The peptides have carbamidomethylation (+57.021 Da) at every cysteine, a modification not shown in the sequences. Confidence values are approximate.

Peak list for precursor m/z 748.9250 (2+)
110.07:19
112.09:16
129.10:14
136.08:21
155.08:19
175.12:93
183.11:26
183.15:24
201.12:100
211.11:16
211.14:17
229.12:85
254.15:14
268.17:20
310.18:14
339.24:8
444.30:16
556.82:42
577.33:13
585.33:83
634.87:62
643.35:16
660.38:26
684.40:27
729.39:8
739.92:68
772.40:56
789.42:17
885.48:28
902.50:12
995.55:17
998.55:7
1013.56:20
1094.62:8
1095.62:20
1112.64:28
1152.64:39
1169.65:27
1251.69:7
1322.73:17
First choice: EVVGPLIESEIRR
Match confidence: confident, 99%
Next best: none
Modifications: none
Calculated mass: 1495.8358 Da
Bond coverage: 9 of 12
Measured neutral mass: 1495.835 Da
Order not shown by the fragments: P5-L6, S9-E10, I11-R12
Peak annotations:
201.12 a2
175.12 y1
229.12 b2
585.33 y10^2
739.92 precursor-18^2
634.87 y11^2
772.40 y6-17
556.82 y9^2
1152.64 y10-17
885.48 y7-17
1112.64 y9
1169.65 y10
684.40 y12^2
660.38 y5
183.15 internal-PL-28
268.17 internal-GPL
1095.62 y9-17
155.08 internal-GP
1322.73 b12
789.42 y6
211.14 internal-PL
444.30 y3
112.09 imm R-17
643.35 y5-17
211.11 b2-18
310.18 b3-18
254.15 internal-VGP
577.33 b6-18
902.50 y7
1094.62 y9-18
998.55 y8-17
1251.69 y11-17

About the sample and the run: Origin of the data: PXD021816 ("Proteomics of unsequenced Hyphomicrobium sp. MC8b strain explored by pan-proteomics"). Origin (species): Hyphomicrobium sp. MC8b. The sample: strain: MC8b; material: cells; medium: mineral minimal medium; time: exponential phase; genome: PRJEB40967. The sample was digested using trypsin. Acquired on Q Exactive HF.